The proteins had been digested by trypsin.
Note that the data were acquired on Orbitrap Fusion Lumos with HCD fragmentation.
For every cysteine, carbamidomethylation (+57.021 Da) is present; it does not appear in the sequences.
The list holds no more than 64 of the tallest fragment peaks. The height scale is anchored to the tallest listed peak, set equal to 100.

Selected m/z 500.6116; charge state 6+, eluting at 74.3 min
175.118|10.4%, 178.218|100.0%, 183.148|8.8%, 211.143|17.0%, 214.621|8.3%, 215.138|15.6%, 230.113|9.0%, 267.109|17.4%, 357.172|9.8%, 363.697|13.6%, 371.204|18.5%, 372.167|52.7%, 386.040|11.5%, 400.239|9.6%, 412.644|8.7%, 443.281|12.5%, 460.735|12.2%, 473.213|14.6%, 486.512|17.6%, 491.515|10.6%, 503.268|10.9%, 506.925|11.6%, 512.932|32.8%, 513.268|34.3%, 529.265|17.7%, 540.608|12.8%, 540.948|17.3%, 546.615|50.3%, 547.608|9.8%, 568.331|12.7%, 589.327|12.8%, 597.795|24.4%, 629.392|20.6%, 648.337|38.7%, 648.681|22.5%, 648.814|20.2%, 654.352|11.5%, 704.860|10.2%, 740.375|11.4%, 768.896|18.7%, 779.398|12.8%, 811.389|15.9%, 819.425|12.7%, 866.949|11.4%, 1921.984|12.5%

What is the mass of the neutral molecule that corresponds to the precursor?
It comes to 2997.626 Da, via (m/z − 1.00728) × 6.

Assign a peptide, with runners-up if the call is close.
QDLVK[GG]AGVLPLLTGAITHHGHHTDVVR
Confidence in the match: almost certain

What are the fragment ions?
{"175.118": "y1", "230.113": "int(TGA)", "357.172": "b3", "363.697": "y6^2", "371.204": "int(K[GG]AG)", "460.735": "y8^2", "512.932": "y14^3", "513.268": "y14^3 iso1", "529.265": "y9^2", "546.615": "y15^3", "568.331": "b10^2", "589.327": "y5", "597.795": "y10^2", "654.352": "y18^3", "704.860": "y12^2", "740.375": "y13^2", "768.896": "y14^2", "819.425": "y15^2", "866.949": "y16-H2O^2"}